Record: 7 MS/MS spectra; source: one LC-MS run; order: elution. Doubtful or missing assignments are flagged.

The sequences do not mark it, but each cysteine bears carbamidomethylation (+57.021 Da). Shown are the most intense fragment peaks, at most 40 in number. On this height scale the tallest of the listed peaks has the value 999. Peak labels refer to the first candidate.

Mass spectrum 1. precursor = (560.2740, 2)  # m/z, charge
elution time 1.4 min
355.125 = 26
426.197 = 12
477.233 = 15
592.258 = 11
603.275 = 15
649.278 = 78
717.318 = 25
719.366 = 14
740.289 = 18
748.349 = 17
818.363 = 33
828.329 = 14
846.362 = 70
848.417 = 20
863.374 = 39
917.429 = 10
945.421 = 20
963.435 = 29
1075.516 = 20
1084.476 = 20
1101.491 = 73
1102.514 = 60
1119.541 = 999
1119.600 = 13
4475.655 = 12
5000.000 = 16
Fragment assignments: y6 (719.366); y7 +E (848.417); y8 +D (963.435); b5 (603.275); b6 +N (717.318); b7 +E (846.362); b8 +V (945.421); a7 (818.363); a8 (917.429); parent (1119.541)
Leading candidate: RDETTNEVR
Posterior probability: 0.90
Competing matches: none found

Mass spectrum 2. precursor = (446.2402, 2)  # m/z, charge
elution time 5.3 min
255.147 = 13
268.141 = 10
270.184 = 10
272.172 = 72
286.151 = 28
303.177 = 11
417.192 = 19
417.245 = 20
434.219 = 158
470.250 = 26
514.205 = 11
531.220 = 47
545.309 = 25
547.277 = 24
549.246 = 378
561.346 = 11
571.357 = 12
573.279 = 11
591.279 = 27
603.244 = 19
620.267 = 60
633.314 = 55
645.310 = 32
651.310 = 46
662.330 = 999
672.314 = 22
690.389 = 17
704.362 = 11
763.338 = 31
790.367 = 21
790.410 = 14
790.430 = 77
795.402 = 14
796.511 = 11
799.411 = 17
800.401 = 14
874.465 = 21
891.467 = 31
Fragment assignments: y2 +QR (303.177); y3 +M (434.219); y4 +D (549.246); y5 +L (662.330); y6 +K (790.430); y2-NH3 (286.151); y3-NH3 (417.192); y5-NH3 (645.310)
Leading candidate: TKLDMQR
Posterior probability: 0.99
Competing matches: none found

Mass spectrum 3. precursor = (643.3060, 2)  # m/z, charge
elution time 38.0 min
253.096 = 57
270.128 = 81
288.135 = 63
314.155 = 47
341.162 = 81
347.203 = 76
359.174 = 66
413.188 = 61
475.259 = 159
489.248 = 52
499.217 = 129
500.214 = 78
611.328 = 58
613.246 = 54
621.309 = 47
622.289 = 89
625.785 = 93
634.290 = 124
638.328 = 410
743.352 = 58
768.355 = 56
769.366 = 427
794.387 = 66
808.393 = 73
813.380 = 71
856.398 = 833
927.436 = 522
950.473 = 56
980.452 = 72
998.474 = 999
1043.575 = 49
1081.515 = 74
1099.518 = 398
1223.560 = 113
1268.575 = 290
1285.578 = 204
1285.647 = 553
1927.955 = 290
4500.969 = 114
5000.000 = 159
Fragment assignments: y3 +ATR (347.203); y4 +Q (475.259); y5 +Y (638.328); y6 +M (769.366); y7 +S (856.398); y8 +A (927.436); y9 +A (998.474); y10 +T (1099.518); b2 +WT (288.135); b3 +A (359.174); y10-H2O (1081.515); b3-H2O (341.162)
Leading candidate: WTAASMYQATR
Posterior probability: 0.99
Competing matches: none found

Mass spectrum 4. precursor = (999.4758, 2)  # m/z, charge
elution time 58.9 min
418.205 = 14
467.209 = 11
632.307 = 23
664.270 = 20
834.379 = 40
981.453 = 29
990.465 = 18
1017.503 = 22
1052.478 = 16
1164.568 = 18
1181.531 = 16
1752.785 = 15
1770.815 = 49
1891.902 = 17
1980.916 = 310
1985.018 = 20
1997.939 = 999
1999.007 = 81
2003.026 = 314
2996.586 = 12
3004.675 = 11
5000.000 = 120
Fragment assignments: y3 +QDR (418.205); y5 +MD (664.270); y14 (1770.815); b5 (632.307); y14-H2O (1752.785); parent-H2O^2+ (990.465); parent (1997.939)
Leading candidate: QVQEFKEAFNLMDQDR
Posterior probability: 0.90
Competing matches: none found

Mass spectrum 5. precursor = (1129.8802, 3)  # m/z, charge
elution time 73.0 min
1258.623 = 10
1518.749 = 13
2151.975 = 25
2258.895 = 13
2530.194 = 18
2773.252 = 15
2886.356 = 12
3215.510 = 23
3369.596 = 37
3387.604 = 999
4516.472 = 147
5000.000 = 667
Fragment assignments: y11 (1258.623); y13 +PY (1518.749); y21 (2530.194); y23 +NE (2773.252); y24 +L (2886.356); y27 +TEV (3215.510); parent (3387.604)
Leading candidate: TATEVLNEYFYSHLSNPYPSEEAKEELAR
Posterior probability: 0.60
Competing matches: none found

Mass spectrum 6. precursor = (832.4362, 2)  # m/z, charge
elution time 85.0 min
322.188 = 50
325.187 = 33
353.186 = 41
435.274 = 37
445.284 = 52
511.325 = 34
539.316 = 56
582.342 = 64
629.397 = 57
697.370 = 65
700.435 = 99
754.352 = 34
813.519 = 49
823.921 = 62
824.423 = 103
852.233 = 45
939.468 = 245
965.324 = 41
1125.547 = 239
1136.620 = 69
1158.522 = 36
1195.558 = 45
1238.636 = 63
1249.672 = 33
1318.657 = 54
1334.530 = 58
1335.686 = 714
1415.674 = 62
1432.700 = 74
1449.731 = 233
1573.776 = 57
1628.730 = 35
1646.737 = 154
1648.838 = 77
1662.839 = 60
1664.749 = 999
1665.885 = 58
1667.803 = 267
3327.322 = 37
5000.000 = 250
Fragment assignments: y2 +FR (322.188); y3 +I (435.274); y4 +F (582.342); y5 +D (697.370); y7 +NQ (939.468); y8 +W (1125.547); y9 +L (1238.636); y10 +P (1335.686); y11 +N (1449.731); b5 (539.316); y10-NH3 (1318.657); y11-NH3 (1432.700); a5 (511.325); parent-NH3^2+ (823.921); internal-LNP (325.187); internal-PLWNQD (754.352); parent-NH3^2+ 13C (824.423)
Leading candidate: TLNPLWNQDFIFR
Posterior probability: 0.99
Competing matches: none found

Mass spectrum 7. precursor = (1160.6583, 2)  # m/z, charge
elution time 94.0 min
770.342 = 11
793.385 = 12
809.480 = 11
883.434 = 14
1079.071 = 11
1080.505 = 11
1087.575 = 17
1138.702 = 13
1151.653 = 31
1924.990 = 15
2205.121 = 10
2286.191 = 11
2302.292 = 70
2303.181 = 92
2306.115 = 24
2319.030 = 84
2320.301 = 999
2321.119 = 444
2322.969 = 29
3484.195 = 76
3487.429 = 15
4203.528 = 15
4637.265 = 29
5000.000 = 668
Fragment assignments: y10 (1138.702); b7 (793.385); parent-H2O^2+ (1151.653); parent (2320.301)
Leading candidate: EALLDNHLYLPLSIIIAQQR
Posterior probability: 0.60
Competing matches: none found

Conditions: The sample material stems from Adineta vaga. Sample conditions: material: whole animal soluble protein extract. Proteolysis was carried out with trypsin. Note that the instrument was timsTOF Pro.